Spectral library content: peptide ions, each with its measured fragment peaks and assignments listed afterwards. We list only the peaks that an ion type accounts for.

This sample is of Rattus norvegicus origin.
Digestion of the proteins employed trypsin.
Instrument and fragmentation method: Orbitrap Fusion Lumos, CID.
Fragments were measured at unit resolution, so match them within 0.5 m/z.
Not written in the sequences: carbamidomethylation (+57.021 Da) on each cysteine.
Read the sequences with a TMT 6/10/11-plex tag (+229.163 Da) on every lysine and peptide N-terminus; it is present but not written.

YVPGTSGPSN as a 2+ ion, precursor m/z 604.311
mz 317.1 intens 11 = y(3)
mz 374.2 intens 10 = y(4)
mz 461.2 intens 13 = y(5)
mz 492.3 intens 96 = b(2)
mz 493.3 intens 2 = b(2) isotope
mz 545.3 intens 2 = y(6)-NH3
mz 595.3 intens 100 = p-H2O 2+
mz 698.3 intens 6 = y(8)-H2O
mz 716.3 intens 94 = y(8)
mz 717.2 intens 7 = y(8) isotope
mz 747.4 intens 20 = b(5)
mz 834.5 intens 19 = b(6)
mz 835.5 intens 1 = b(6) isotope
mz 891.5 intens 28 = b(7)
mz 1075.6 intens 5 = b(9)
How sure: 99%